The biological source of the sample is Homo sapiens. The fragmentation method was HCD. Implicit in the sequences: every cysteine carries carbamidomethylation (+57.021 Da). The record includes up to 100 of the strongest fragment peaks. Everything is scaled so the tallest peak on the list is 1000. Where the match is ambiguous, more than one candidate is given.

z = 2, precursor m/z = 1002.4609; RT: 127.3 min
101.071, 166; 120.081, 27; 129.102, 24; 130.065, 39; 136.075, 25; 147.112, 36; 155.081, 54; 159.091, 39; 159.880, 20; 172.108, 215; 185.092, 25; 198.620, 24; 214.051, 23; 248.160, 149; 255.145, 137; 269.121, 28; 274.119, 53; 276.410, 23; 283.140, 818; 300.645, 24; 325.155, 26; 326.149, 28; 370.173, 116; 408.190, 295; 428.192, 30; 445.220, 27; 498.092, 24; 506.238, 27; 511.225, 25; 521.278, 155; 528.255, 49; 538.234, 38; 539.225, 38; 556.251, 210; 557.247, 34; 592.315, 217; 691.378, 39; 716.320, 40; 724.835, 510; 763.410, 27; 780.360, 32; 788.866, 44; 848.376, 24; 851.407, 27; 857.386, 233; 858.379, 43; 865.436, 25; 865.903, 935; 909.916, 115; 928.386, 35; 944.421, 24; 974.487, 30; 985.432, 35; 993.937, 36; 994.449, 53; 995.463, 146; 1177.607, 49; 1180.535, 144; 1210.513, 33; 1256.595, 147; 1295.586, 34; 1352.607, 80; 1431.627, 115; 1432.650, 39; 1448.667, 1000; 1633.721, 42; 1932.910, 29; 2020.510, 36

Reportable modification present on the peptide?
No.

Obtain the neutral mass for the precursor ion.
2002.907 Da, the result of (m/z minus 1.00728) times 2.

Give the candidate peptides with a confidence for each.
WSPGQPGNGQGSCVALCTK
Estimated confidence: 0.99

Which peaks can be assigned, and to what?
immonium Q 101.071
y1-H2O 129.102
y1 147.112
internal-PG 155.081
immonium W 159.091
internal-SP 185.092
y2 248.160
b2 274.119
internal-PGQ 283.140
internal-SPGQ 370.173
y3 408.190
b4 428.192
internal-PGNGQG 511.225
y4 521.278
a5 528.255
b5-H2O 538.234
b5-NH3 539.225
b5 556.251
y5 592.315
y6 691.378
y14-NH3++ 716.320
y14++ 724.835
y15-NH3++ 780.360
y15++ 788.866
y7 851.407
y17-NH3++ 857.386
y17++ 865.903
precursor-NH3++ 993.937
y9 995.463
y11 1180.535
y14-NH3 1431.627
y14 1448.667
y16 1633.721